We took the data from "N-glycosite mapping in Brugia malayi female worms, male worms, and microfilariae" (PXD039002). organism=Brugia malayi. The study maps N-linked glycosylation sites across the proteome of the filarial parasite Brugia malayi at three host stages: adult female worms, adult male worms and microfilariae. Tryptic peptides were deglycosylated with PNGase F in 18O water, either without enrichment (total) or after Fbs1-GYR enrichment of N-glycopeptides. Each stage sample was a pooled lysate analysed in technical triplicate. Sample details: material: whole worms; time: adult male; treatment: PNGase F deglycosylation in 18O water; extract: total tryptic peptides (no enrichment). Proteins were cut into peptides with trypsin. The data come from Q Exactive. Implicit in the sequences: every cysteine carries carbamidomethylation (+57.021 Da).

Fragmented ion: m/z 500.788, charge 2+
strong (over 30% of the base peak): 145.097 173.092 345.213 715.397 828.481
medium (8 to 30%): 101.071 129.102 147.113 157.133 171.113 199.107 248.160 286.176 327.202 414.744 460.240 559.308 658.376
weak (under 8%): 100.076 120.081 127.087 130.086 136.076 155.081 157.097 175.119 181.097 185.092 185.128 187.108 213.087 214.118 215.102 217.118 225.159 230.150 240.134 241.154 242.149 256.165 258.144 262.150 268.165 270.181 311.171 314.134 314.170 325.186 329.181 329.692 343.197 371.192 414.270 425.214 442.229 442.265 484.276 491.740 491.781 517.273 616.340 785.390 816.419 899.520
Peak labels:
- y1+, 147.113
- y2+, 248.160
- y3+, 345.213
- y4+, 460.240
- y5+, 559.308
- y6+, 658.376
- y6++, 329.692
- y7+, 715.397
- y8+, 828.481
- y8++, 414.744
- y9+, 899.520
- b2+, 173.092
- b3+, 286.176
- b4+, 343.197
- b5+, 442.265
- y1-H2O+, 129.102
- y1-NH3+, 130.086
- y2-H2O+, 230.150
- y3-H2O+, 327.202
- y4-H2O+, 442.229
- b2-H2O+, 155.081
- b3-H2O+, 268.165
- b4-H2O+, 325.186
- a2+, 145.097
- a5+, 414.270
- prec-H2O++, 491.781
- GV internal, 157.097
- AI-CO internal, 157.133
- IG internal, 171.113
- PT-H2O internal, 181.097
- DP-CO internal, 185.092
- AI internal, 185.128
- VD-CO internal, 187.108
- PT internal, 199.107
- DP internal, 213.087
- VD internal, 215.102
- AIG internal, 242.149
- GVV internal, 256.165
- IGV internal, 270.181
- DPT internal, 314.134
- VVD internal, 314.170
- GVVD internal, 371.192
Assignment: TAIGVVDPTK (99%)
Mods: none | Monoisotopic mass: 999.5601 Da | Bonds covered: 9 of 9 | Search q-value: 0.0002 | Order not shown by the fragments: none